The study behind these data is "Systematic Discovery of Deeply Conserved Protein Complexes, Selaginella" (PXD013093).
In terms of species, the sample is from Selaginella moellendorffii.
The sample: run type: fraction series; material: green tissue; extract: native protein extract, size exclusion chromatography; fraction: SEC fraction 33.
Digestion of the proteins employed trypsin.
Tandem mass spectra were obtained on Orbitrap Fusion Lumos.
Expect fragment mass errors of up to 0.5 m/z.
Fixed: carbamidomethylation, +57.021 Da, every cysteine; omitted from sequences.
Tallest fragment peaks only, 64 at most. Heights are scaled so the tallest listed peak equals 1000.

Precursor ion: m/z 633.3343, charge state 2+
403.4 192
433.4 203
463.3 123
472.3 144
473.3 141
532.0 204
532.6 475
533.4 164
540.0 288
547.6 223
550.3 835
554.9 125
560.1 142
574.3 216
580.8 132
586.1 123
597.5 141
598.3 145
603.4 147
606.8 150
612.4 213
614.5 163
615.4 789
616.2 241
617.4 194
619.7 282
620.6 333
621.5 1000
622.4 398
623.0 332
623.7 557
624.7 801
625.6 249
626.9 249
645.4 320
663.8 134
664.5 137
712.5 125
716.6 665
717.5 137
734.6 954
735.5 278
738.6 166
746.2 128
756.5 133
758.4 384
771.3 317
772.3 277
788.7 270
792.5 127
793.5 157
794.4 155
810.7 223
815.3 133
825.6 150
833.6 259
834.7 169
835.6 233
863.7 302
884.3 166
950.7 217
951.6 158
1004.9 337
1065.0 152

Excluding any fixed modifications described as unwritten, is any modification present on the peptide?
Modifications to report: none.

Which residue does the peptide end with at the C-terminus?
Residue: arginine (R).

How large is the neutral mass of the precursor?
The value is 1264.654 Da, the product of (m/z − 1.00728) and 2.

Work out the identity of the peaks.
403.4 -> y4, 433.4 -> b4, 550.3 -> y5, 621.5 -> y6, 622.4 -> y6 iso1, 624.7 -> p-H2O^2+, 645.4 -> b6, 716.6 -> b7, 717.5 -> b7 iso1, 734.6 -> y7, 735.5 -> y7 iso1, 833.6 -> y8, 834.7 -> y8 iso1, 863.7 -> b8

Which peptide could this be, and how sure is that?
VGFEVIAFNGGR (confidence 95%)